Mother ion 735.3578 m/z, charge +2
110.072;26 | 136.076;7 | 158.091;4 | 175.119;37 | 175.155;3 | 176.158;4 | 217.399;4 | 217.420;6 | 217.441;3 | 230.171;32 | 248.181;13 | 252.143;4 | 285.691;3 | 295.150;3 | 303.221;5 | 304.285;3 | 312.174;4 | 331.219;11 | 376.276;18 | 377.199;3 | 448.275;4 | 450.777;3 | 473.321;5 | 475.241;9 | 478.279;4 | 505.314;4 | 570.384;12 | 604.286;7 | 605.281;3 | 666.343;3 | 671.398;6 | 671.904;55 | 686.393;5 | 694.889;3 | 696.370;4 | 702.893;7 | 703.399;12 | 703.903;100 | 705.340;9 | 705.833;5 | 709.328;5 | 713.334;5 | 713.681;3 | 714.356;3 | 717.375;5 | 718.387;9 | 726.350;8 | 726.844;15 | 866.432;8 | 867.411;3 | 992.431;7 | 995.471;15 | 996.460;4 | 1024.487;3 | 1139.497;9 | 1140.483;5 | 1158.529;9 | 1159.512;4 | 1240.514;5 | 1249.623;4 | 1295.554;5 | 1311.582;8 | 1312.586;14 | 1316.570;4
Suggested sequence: [TMT6plex]-TFGMAEEYHR
Confidence in the match: 99%
Not ruled out: none close
Calculated monoisotopic mass: 1468.6972 Da
Precursor error: +2.6 ppm
Intensity explained: 36%
Backbone bonds with an ion: 7 of 9
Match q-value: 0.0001
Taxon: Rattus norvegicus
Neutral mass: 1468.701 Da
Annotation:
110.072	imm H
136.076	imm Y
158.091	y(1)-NH3
175.119	y(1)
230.171	cleaved tag
295.150	y(2)-NH3
303.221	a(1)
312.174	y(2)
331.219	b(1)
475.241	y(3)
478.279	b(2)
604.286	y(4)
666.343	b(4)
726.350	prec-H2O²⁺
726.844	prec-NH3²⁺
866.432	b(6)
992.431	y(8)
995.471	b(7)
1139.497	y(9)
1158.529	b(8)

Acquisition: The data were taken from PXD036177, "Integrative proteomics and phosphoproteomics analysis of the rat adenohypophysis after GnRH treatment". Sample species: Rattus norvegicus. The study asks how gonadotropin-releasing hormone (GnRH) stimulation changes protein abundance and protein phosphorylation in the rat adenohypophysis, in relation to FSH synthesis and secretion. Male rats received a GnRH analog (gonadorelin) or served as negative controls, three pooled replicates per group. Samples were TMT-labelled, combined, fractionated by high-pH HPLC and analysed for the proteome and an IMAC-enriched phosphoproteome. Sample details: material: adenohypophysis; multiplexed conditions: negative control and GnRH (gonadorelin) treated. enzyme=trypsin. Measured on Q Exactive HF (HCD).